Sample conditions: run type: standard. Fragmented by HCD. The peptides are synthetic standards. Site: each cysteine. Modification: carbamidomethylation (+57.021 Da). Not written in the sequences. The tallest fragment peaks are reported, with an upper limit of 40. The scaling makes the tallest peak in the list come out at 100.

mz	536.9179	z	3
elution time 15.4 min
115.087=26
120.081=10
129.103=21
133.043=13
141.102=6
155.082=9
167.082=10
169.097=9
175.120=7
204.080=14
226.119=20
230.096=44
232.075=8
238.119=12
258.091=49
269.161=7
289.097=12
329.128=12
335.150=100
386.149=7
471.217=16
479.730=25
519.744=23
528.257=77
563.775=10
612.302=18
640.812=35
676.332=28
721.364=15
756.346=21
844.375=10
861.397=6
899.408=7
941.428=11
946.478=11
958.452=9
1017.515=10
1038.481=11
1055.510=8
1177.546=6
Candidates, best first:
1. PCAGPAPPPASRDCR (secure)
Chemical formula: C65H105N23O21S2; Calculated mass: 1607.7297 Da; Intensity explained: 82%; Observed mass: 1607.732 Da; Residues whose order the peaks leave open: P9-D13
Peak labels: 133.04: Imm-C(cam) | 141.10: internal-PA-CO | 155.08: internal-GP | 169.10: internal-PA | 175.12: y1 | 204.08: internal-CA-CO | 226.12: internal-AGP | 230.10: a2 | 232.08: internal-CA | 258.09: b2 | 289.10: internal-CAG | 329.13: b3 | 335.15: y2 | 386.15: b4 | 471.22: y8-NH3^2 | 479.73: y8^2 | 519.74: y9-NH3^2 | 528.26: y9^2 | 563.78: y10^2 | 612.30: y11^2 | 640.81: y12^2 | 676.33: y13^2 | 756.35: y14^2 | 844.38: y7-NH3 | 861.40: y7 | 941.43: y8-NH3 | 958.45: y8 | 1038.48: y9-NH3 | 1055.51: y9